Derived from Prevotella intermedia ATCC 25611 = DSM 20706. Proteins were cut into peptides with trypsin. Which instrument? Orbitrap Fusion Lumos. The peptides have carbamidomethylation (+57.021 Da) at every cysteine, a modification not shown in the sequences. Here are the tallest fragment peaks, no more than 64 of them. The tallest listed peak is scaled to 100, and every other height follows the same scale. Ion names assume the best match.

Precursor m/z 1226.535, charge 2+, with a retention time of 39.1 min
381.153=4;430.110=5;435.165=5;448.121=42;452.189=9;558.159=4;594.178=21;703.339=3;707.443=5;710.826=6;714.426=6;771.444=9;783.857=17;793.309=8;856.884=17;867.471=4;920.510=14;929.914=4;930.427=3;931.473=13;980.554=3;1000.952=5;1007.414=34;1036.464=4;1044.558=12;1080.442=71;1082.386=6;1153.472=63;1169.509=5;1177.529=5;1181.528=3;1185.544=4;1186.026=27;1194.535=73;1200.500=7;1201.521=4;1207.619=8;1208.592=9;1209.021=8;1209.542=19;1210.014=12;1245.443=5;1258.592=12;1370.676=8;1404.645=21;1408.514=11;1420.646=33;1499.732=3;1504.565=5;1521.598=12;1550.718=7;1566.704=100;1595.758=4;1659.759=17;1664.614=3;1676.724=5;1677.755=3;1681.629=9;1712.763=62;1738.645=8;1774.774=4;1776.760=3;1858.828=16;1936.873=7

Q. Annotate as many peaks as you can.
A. 381.153 [b3]; 435.165 [b4-NH3]; 452.189 [b4]; 707.443 [y7-CH4SO]; 714.426 [y6]; 771.444 [y7]; 793.309 [b7]; 867.471 [y8-CH4SO]; 931.473 [y8]; 980.554 [y9-CH4SO]; 1000.952 [y16(2+)]; 1036.464 [y17(2+)]; 1044.558 [y9]; 1082.386 [b9]; 1153.472 [b19(2+)]; 1169.509 [y19(2+)]; 1194.535 [parent-CH4SO(2+)]; 1207.619 [y10]; 1245.443 [b10]; 1370.676 [y11]; 1408.514 [b11]; 1499.732 [y12]; 1504.565 [b12-NH3]; 1521.598 [b12]; 1595.758 [y13-CH4SO]; 1659.759 [y13]; 1664.614 [b13-NH3]; 1681.629 [b13]; 1738.645 [b14]; 1774.774 [y14]; 1936.873 [y16-CH4SO]

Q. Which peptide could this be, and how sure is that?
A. NHEAPEDCEYYLCGPPM[+15.9949]LIK (99%)

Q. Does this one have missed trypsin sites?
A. No missed cleavages.

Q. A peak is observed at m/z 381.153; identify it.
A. The identity of the m/z 381.153 peak is b3: the first 3 residues (NHE), charge 1+.

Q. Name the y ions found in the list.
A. y6, y7, y8, y9, y10, y11, y12, y13, y14, y16, y17 and y19.